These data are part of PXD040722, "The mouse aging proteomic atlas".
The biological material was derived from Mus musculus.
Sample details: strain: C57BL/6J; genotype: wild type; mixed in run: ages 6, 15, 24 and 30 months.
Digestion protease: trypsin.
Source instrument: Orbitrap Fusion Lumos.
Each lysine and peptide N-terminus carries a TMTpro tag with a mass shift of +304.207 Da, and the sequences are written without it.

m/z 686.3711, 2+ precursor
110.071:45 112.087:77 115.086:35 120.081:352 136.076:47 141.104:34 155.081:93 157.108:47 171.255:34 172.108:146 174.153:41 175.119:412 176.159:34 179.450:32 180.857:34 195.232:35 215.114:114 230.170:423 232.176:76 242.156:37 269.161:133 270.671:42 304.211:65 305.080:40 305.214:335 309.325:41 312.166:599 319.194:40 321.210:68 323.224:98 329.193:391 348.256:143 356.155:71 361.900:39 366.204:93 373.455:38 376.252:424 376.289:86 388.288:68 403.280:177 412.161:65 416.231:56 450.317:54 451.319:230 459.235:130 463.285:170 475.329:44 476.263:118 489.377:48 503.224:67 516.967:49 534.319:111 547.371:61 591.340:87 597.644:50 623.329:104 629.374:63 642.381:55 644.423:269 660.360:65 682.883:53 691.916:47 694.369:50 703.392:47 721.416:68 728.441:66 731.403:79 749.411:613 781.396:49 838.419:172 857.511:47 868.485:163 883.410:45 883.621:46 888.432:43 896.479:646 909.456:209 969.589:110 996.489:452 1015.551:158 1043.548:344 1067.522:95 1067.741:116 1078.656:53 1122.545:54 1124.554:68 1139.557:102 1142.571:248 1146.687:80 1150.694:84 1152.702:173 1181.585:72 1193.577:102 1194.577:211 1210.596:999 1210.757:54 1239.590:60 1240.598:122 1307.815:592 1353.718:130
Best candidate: ASAGSAFFPGR (99%)
Mass error: +0.7 ppm
Explained intensity: 49%
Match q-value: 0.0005
Protein match: Phenylalanine--tRNA ligase beta subunit (Farsb, Q9WUA2)
Protein positions: 537-547
Observed mass: 1370.728 Da
Residues the ladder does not order: P9-G10
Assigned peaks:
Imm-R-NH3	112.087
Imm-F	120.081
internal-PG	155.081
y1-H2O+	157.108
y1+	175.119
y2-NH3+	215.114
cleaved tag	305.214
y5++	312.166
y3+	329.193
a1+	348.256
b1+	376.252
y4-NH3+	459.235
b2+	463.285
y4+	476.263
b3+	534.319
b4+	591.340
y5+	623.329
b5-H2O+	660.360
y6+	694.369
a6+	721.416
b6-H2O+	731.403
b6+	749.411
y7+	781.396
y8+	838.419
a7+	868.485
b7+	896.479
y9+	909.456
y10+	996.489
a8+	1015.551
b8+	1043.548